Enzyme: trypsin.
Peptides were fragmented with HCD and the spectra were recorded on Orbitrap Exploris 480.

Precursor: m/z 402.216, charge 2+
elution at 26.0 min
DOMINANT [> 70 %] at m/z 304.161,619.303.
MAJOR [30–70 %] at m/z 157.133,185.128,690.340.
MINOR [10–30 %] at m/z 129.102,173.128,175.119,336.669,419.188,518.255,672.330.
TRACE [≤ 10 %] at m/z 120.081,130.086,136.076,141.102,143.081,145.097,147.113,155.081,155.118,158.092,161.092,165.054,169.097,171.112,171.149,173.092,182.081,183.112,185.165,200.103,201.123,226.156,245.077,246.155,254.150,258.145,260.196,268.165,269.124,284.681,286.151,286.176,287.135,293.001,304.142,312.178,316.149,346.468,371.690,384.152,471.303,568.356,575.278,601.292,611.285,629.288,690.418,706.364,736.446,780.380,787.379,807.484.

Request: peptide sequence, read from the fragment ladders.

Precursor m/z 402.216 at 2+ works out to 802.417 Da neutral mass.

The y ladder begins at 19.018 (water plus a proton) and is read from the C-terminus:
y1 175.119: +156.101 = R
y2 304.161: +129.042 = E
y3 419.188: +115.027 = D
y4 518.255: +99.067 = V
y5 619.303: +101.048 = T
y6 690.340: +71.037 = A
Last y ion to whole peptide (MH+): 113.08 = L/I

Stepping through the b ions from the N-terminus, beginning from a proton (1.007):
b2 185.128: +184.121 = a gap consistent with A + L/I
b3 286.176: +101.048 = T

The matched sequence, LATVDER, has a theoretical mass of 802.418 Da. Note that the steps do not separate L from I.

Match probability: 0.99
Peak identities: 175.119: y1; 304.161: y2; 419.188: y3; 518.255: y4; 619.303: y5; 690.340: y6; 185.128: b2; 286.176: b3; 158.092: y1-NH3; 286.151: y2-H2O; 287.135: y2-NH3; 601.292: y5-H2O; 672.330: y6-H2O; 336.669: y6-H2O(2+); 268.165: b3-H2O; 157.133: a2; 145.097: AT-CO internal; 155.081: AT-H2O internal; 173.092: AT internal; 173.128: TV-CO internal; 183.112: TV-H2O internal; 201.123: TV internal; 245.077: DE internal; 316.149: TVD internal